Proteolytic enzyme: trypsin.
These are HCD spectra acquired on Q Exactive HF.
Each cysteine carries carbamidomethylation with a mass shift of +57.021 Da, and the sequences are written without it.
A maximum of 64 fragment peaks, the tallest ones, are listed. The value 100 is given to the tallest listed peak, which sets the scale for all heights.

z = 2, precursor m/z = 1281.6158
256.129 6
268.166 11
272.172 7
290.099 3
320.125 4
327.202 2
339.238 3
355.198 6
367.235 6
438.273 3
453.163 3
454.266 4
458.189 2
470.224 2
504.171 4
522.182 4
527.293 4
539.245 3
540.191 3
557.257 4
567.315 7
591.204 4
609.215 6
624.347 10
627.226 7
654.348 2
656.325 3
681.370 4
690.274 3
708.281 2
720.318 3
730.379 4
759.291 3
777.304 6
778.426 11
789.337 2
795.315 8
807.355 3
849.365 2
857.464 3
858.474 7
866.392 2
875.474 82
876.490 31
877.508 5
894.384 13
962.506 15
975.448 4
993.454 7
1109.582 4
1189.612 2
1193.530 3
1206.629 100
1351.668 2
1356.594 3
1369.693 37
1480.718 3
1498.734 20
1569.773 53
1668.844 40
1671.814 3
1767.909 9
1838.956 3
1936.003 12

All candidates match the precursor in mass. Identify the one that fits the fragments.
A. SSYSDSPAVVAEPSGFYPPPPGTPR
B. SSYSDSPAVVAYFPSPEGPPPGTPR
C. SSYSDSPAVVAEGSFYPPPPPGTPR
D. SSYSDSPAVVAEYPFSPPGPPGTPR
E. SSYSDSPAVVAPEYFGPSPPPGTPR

Which one? D, SSYSDSPAVVAEYPFSPPGPPGTPR. Matched b and y ions per candidate: 16 for A, 15 for B, 16 for C, 23 for D and 16 for E.

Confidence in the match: firm
Fragment annotation: 272.17 y2 | 527.29 y5 | 624.35 y6 | 681.37 y7 | 778.43 y8 | 875.47 y9 | 962.51 y10 | 1109.58 y11 | 1206.63 y12 | 1369.69 y13 | 1498.73 y14 | 1569.77 y15 | 1668.84 y16 | 1767.91 y17 | 1838.96 y18 | 1936.00 y19 | 540.19 b5 | 627.23 b6 | 795.32 b8 | 894.38 b9 | 993.45 b10 | 1193.53 b12 | 1356.59 b13 | 857.46 y9-H2O | 1189.61 y12-NH3 | 1480.72 y14-H2O | 320.13 b3-H2O | 522.18 b5-H2O | 609.22 b6-H2O | 777.30 b8-H2O | 975.45 b10-H2O | 866.39 a9 | 256.13 internal SPA | 268.17 internal PAV | 290.10 internal SDS | 355.20 internal SPAV | 367.24 internal PAVV | 438.27 internal PAVVA | 453.16 internal SYSD | 567.32 internal PAVVAE